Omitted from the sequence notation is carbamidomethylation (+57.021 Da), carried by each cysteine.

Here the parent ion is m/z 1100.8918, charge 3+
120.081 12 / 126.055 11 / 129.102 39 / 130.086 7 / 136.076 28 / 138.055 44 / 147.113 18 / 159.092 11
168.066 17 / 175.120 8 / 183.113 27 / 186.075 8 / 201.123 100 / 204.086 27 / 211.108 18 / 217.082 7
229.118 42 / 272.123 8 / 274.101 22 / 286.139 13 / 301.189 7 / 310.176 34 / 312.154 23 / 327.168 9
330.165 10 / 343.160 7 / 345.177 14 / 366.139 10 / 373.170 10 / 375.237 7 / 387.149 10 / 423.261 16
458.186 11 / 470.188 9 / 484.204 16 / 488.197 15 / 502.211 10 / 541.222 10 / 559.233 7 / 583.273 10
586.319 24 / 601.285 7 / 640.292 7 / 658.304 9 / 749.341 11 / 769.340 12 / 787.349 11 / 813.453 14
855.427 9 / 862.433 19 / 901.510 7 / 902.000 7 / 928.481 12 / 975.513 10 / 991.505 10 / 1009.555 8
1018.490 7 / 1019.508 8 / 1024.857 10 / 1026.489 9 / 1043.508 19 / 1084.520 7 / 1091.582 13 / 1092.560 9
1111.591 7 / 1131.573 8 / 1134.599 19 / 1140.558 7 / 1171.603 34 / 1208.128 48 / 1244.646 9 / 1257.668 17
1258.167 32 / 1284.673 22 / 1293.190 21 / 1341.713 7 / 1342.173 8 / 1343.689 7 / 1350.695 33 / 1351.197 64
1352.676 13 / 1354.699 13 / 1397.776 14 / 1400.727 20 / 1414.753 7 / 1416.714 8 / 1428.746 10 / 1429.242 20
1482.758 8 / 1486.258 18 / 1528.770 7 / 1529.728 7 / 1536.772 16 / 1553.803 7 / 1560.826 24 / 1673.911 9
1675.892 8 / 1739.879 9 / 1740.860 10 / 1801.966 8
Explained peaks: 147.11: y1 +K, 310.18: y2 +Y, 423.26: y3 +I, 586.32: y4 +Y, 813.45: y6 +QV, 928.48: y7 +D, 1043.51: y8 +D, 1171.60: y9 +K, 1284.67: y10 +I, 1397.78: y11 +L, 1560.83: y12 +Y, 1673.91: y13 +I, 901.51: y14^2 +K, 1009.56: y16^2 +TD, 1134.60: y18^2 +SY, 1208.13: y19^2 +F, 1257.67: y20^2 +V, 1293.19: y21^2 +A, 1350.70: y22^2 +D, 1428.75: y24^2 +GV, 1486.26: y25^2 +N(deam), 1536.77: y26^2 +T, 1024.86: y26^3, 229.12: b2 +EV, 330.17: b3 +T, 502.21: b5 +N(deam)G, 601.29: b6 +V, 787.35: b8 +DA, 1740.86: b16, 129.10: y1-H2O, 130.09: y1-NH3, 1026.49: y8-NH3, 1342.17: y22-NH3^2, 211.11: b2-H2O, 312.15: b3-H2O, 484.20: b5-H2O, 583.27: b6-H2O, 769.34: b8-H2O, 201.12: a2, 217.08: internal TN(deam), 272.12: internal N(deam)GV, 286.14: internal VDA, 327.17: internal TDK-H2O, 343.16: internal DQV, 345.18: internal TDK, 373.17: internal VTN(deam)G, 387.15: internal N(deam)GVD, 458.19: internal DDQV, 120.08: immonium F, 136.08: immonium Y, 1258.17: y20^2 13C, 1351.20: y22^2 13C, 1429.24: y24^2 13C
Assignment: EVTN(deam)GVDAVFSYTDKIYLIKDDQVYIYK (probable)
Modifications: deamidation on N4 | Molecular formula: C153H230N32O49 | Theoretical neutral mass: 3299.6489 Da | Mass error: +1.4 ppm | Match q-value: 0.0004 | Residues the ladder does not order: E1-V2, S11-Y12, T13-D14, Q23-V24

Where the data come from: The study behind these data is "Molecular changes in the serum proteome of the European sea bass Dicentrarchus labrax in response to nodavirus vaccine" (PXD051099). Species sampled: Dicentrarchus labrax. Cleavage enzyme: trypsin. Data were collected on Orbitrap Exploris 480.